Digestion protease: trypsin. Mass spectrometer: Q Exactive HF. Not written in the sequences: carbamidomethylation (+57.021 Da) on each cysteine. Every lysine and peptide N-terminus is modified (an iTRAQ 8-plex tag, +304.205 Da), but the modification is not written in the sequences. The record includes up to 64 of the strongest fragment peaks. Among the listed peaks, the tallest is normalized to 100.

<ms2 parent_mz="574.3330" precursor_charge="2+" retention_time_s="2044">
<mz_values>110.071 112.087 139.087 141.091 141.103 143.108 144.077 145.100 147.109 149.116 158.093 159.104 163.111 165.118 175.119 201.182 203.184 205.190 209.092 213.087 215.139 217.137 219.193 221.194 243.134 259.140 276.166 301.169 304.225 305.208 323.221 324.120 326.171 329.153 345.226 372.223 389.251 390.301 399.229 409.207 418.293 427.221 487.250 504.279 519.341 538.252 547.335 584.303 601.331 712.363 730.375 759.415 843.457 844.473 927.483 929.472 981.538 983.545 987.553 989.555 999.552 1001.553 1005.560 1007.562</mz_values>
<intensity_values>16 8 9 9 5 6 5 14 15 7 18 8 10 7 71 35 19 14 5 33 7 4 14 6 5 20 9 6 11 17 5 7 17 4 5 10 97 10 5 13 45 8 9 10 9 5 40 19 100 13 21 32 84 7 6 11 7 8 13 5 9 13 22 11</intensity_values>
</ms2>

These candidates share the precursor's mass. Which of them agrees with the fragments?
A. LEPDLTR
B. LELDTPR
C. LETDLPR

A, which is LEPDLTR. Match counts for b and y ions: 10 for A, 6 for B and 6 for C.

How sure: 99%
Marked peaks: 601.33 = y5 | 389.25 = y3 | 175.12 = y1 | 418.29 = b1 | 547.34 = b2 | 213.09 = internal PD | 759.42 = b4 | 730.38 = y6 | 259.14 = y2-NH3 | 584.30 = y5-NH3 | 158.09 = y1-NH3 | 326.17 = internal PDL | 712.36 = y6-H2O | 390.30 = a1 | 504.28 = y4 | 372.22 = y3-NH3 | 276.17 = y2 | 519.34 = a2 | 487.25 = y4-NH3 | 112.09 = Imm-R-NH3 | 427.22 = internal PDLT | 215.14 = internal LT | 301.17 = y5²⁺